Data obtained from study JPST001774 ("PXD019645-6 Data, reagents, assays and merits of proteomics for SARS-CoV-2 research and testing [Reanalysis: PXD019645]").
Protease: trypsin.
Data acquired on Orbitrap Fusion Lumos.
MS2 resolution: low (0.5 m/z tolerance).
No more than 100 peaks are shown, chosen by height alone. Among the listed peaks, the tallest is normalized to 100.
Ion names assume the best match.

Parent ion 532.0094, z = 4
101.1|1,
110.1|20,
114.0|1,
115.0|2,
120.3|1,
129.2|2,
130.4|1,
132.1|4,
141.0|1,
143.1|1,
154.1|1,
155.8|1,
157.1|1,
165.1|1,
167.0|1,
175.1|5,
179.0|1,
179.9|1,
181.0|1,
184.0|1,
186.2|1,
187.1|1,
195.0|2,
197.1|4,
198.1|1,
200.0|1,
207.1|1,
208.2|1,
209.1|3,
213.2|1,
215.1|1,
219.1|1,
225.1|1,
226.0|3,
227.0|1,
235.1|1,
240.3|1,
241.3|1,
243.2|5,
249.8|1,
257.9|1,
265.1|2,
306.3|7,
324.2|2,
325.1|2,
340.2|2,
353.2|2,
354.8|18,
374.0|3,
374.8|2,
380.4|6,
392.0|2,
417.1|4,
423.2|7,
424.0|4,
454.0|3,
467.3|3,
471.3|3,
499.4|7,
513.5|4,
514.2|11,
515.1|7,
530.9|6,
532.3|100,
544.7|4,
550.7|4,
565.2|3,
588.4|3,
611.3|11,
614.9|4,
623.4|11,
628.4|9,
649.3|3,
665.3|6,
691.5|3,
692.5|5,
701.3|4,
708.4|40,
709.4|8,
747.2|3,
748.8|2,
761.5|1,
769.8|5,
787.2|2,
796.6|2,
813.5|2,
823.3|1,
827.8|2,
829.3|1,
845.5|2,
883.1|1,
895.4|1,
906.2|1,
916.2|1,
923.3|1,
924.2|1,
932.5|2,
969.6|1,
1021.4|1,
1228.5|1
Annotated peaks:
mz,ion
175.1,y1+
417.1,y3+
209.1,y3++
514.2,y4+
611.3,y5+
306.3,y5++
708.4,y6+
845.5,y7+
423.2,y7++
932.5,y8+
623.4,y12++
701.3,y14++
769.8,y15++
628.4,y18+++
243.2,b2+
157.1,y1-H2O+
692.5,y14-H2O++
225.1,b2-H2O+
226.0,b2-NH3+
110.1,Imm-H
Putative peptide: NQDTQHGVANGASHPPPLER
Confidence: 99%
Mods: none; Error: -0.6 ppm